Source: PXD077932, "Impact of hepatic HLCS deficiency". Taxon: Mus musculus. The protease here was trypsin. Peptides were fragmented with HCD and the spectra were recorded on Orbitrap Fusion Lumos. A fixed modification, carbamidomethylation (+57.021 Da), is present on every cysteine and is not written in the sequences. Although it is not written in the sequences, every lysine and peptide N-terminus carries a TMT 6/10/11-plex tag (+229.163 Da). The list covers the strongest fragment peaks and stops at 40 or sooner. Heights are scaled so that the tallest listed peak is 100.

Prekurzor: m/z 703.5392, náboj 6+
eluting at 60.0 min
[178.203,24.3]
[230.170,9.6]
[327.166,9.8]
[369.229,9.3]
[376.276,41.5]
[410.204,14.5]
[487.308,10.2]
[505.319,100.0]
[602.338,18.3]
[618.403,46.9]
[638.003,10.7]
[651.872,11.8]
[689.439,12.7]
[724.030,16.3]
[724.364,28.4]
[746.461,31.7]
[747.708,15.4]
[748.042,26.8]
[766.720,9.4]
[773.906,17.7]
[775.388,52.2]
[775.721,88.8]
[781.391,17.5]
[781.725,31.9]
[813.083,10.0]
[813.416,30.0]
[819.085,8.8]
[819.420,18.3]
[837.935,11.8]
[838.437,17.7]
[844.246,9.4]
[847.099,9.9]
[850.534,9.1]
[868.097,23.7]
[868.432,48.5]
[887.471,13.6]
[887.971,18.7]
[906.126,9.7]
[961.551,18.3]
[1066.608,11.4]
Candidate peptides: {"VISHAISEHVEDAGVHSGDATLM[Oxidation]LPTQTISQGAIEK": "99%"}
Theoretical neutral mass: 4215.1887 Da; Mass error: +0.7 ppm; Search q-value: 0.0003; Residues whose order the peaks leave open: V1-A5, S7-E8, E11-D12, A13-G14, H16-D19, L24-I29, S30-Q31
Annotation:
376.276 y1
505.319 y2
618.403 y3
689.439 y4
746.461 y5
961.551 y7
369.229 b5 2+
850.534 b6
1066.608 b8
602.338 b9 2+
651.872 b10 2+
773.906 b12 2+
837.935 b14 2+
887.471 b15 2+
724.030 b19 3+
747.708 b20 3+
781.391 b21 3+
819.085 b22 3+
868.097 b23 3+
487.308 y2-H2O
327.166 internal PTQ
230.170 cleaved tag
724.364 b19 3+ isotope
748.042 b20 3+ isotope
781.725 b21 3+ isotope
819.420 b22 3+ isotope
838.437 b14 2+ isotope
868.432 b23 3+ isotope
887.971 b15 2+ isotope